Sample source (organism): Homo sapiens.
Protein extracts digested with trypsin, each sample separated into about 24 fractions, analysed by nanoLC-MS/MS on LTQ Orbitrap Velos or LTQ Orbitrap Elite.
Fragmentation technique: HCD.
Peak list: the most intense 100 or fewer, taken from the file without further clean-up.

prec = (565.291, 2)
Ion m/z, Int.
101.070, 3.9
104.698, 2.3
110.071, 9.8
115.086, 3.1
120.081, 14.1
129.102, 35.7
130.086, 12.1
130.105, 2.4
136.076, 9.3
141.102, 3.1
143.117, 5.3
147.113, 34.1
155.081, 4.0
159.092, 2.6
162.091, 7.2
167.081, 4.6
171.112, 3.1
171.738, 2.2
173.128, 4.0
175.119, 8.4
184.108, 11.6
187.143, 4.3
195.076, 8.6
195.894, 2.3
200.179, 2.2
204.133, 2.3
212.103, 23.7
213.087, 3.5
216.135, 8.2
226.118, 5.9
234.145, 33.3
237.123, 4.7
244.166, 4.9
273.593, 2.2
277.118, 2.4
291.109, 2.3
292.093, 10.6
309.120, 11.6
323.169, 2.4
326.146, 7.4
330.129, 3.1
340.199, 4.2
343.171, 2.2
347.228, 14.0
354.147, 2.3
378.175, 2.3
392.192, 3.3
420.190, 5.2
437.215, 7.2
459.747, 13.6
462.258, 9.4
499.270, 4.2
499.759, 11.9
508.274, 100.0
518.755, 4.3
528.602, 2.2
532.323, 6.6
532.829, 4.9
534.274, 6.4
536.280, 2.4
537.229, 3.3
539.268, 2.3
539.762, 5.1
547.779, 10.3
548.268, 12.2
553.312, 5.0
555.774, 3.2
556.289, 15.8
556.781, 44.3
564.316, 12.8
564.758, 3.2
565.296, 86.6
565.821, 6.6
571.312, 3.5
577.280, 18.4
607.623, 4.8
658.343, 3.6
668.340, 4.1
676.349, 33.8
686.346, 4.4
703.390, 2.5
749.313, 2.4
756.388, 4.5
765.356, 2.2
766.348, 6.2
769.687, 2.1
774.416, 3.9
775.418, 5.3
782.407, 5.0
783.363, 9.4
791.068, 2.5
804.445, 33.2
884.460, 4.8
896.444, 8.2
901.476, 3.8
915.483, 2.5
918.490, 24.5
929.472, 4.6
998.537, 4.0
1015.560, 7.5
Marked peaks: 508.274 y9(2+) | 565.296 precursor(2+) | 556.781 precursor-17(2+) | 129.102 y1-18 | 147.113 y1 | 676.349 y6 | 234.145 y2 | 804.445 y7 | 918.490 y8 | 212.103 b2 | 577.280 y5 | 556.289 precursor-18(2+) | 347.228 y3 | 459.747 y8(2+) | 130.086 y1-17 | 499.759 y9-17(2+) | 184.108 a2 | 309.120 b3-17 | 462.258 y4 | 783.363 b7 | 195.076 b2-17 | 216.135 y2-18 | 896.444 b8 | 326.146 b3 | 437.215 b4-17 | 553.312 b5 | 499.270 y9-18(2+) | 340.199 internal PNK | 668.340 b6 | 658.343 y6-18 | 330.129 internal VDD | 130.105 y1-18+i | 536.280 b5-17 | 765.356 b7-18
Putative peptide: NPNKVDDLSK (prob. 90%)
Chemical formula: C47H80N14O18 | Calculated monoisotopic mass: 1128.5775 Da | Matched intensity: 68% | Backbone bonds with an ion: 9 of 9 | Protein: Gastrokine-1 (GKN1, Q9NS71) | Position in protein: 124-133 | Species: Homo sapiens | Neutral mass: 1128.567 Da | Order not fixed by the main ion series: none